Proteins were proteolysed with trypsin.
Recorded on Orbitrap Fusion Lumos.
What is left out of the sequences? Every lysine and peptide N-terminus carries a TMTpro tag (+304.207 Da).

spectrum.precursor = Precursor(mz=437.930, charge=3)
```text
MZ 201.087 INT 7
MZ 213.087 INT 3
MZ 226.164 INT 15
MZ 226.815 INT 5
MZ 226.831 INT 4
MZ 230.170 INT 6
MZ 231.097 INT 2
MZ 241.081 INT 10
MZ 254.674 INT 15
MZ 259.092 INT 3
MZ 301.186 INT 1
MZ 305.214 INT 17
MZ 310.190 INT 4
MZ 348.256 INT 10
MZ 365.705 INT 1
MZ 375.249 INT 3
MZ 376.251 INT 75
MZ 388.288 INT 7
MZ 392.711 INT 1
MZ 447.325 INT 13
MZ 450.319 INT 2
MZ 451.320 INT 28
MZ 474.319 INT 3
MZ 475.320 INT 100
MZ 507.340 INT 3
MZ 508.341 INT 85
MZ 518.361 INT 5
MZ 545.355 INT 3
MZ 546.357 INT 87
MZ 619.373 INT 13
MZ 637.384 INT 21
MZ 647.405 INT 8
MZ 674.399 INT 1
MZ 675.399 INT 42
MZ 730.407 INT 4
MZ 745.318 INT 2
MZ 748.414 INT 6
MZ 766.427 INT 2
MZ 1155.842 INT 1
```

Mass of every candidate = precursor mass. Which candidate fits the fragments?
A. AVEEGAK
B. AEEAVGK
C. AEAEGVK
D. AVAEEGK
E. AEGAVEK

AVAEEGK, labeled D.

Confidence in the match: almost certain
Ions assigned:
y1+	451.320
y1++	226.164
y2+	508.341
y2++	254.674
y3+	637.384
y4+	766.427
b1+	376.251
b2+	475.320
b3+	546.357
b4+	675.399
y3-H2O+	619.373
y3-H2O++	310.190
y4-H2O+	748.414
a1+	348.256
a2+	447.325
a3+	518.361
a4+	647.405
internal AE	201.087
internal EE-CO	231.097
internal EE-H2O	241.081
internal EE	259.092
intact tag	305.214